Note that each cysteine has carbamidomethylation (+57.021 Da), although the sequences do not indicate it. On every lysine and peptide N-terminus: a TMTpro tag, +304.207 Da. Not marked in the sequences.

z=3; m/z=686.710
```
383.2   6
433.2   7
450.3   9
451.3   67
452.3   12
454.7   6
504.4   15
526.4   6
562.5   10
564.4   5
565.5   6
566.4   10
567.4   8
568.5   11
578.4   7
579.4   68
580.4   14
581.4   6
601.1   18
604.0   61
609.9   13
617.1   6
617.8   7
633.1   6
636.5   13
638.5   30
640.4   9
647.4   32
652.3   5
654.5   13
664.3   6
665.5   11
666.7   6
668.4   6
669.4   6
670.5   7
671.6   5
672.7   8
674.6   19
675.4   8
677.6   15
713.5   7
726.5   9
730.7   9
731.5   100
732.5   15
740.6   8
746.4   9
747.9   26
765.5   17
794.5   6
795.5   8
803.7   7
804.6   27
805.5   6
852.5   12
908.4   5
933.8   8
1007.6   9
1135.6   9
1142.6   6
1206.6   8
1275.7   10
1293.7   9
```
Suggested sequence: EFTPEVQASWQK 99%
PTMs: only the fixed ones | Calculated mass: 2057.1079 Da | Explained intensity: 60% | Neutral mass: 2057.108 Da | Order not fixed by the main ion series: E1-P4
Matched peaks: b10-H2O^2 (731.5); y2 (579.4); y1 (451.3); b8^2 (604.0); b9^2 (647.4); b9-H2O^2 (638.5); y3 (765.5); b6^2 (504.4); y2 iso1 (580.4); a3 (654.5); y1 iso1 (452.3); y4 (852.5); b7^2 (568.5); b9-H2O (1275.7); y8^2 (640.4); b6 (1007.6); b7 (1135.6); b9 (1293.7); b11-H2O^2 (795.5); b8 (1206.6); b10^2 (740.6); b3-H2O (664.3); y6^2 (526.4); y3^2 (383.2); b5 (908.4)

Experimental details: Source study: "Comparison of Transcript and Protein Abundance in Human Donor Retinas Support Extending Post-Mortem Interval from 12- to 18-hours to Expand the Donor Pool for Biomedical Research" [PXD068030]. Organism(s): Homo sapiens. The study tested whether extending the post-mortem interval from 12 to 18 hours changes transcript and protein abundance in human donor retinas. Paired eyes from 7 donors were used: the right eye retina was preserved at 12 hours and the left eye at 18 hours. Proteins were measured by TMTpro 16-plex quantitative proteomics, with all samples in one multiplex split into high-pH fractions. Proteolysis was carried out with trypsin. Mass spectrometer: Orbitrap Eclipse. Fragmentation method: CID. Fragment masses are of low resolution, good to about 0.5 m/z.